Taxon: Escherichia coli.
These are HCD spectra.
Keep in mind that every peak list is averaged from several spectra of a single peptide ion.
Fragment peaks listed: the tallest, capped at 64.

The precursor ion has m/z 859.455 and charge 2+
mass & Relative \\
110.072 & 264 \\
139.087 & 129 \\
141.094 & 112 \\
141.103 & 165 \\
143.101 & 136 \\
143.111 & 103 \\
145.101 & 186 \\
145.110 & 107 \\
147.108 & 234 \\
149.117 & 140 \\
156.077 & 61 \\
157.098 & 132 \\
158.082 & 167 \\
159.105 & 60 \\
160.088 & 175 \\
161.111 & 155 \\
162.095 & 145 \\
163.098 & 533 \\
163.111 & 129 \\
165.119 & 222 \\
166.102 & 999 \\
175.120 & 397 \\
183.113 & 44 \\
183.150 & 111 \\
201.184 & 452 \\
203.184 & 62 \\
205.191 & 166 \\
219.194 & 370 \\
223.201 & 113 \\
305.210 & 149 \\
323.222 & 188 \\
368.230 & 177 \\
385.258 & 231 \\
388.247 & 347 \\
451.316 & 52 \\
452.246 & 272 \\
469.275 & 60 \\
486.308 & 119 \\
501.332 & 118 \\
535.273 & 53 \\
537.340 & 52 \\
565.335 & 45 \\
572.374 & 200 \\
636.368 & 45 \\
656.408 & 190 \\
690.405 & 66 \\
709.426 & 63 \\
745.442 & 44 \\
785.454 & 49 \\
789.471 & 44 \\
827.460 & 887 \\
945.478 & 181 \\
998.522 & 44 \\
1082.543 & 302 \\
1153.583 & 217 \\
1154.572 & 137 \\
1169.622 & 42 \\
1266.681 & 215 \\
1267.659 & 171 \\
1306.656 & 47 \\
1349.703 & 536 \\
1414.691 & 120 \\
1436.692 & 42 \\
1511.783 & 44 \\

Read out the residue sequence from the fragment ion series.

The 2+ precursor at m/z 859.455 corresponds to a neutral mass of 1716.895 Da.

y series, reading in from the C-terminus, initial value water plus a proton (19.018):
y1 175.120: +156.102 = R
y3 385.258: +210.138 = a gap consistent with L/I + P
y4 486.308: +101.050 = T
y6 656.408: +170.100 = a gap consistent with A + V, or G + L/I
y7 785.454: +129.046 = E
y ion 945.478: +160.024 = a gap consistent with C + G
y ion 1082.543: +137.065 = H
y ion 1153.583: +71.040 = A
y ion 1266.681: +113.098 = L/I
From the last y ion up to MH+: 451.22 = M(+15.99) with the terminal +304.21

b series from the N-terminal end, starting value H+ (1.007):
b1 452.246: +451.239 = M(+15.99) with the terminal +304.21
b2 565.335: +113.089 = L/I
b3 636.368: +71.033 = A

Together the steps give (itraq8)-M(ox)LAH<gap 160.024>E<gap 170.100>T<gap 210.138>R, with each open stretch written as its mass. Any L could be I.

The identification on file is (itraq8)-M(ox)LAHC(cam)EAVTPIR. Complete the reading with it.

160.024: C(cam), 160.031 by calculation
170.100: AV, 170.106 by calculation
210.138: PI, 210.137 by calculation
Whole peptide: calculated 1716.896 Da, measured 1716.895.

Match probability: 0.99
Peak labels:
175.120 → y(1)
385.258 → y(3)
486.308 → y(4)
656.408 → y(6)
785.454 → y(7)
945.478 → y(8)
1082.543 → y(9)
1153.583 → y(10)
1266.681 → y(11)
452.246 → b(1)
565.335 → b(2)
636.368 → b(3)
368.230 → y(3)-NH3
469.275 → y(4)-NH3
501.332 → b(2)-CH4SO
572.374 → b(3)-CH4SO
709.426 → b(4)-CH4SO
537.340 → a(2)
827.460 → precursor-CH4SO²⁺
110.072 → imm. H
305.210 → whole tag
1154.572 → y(10) iso1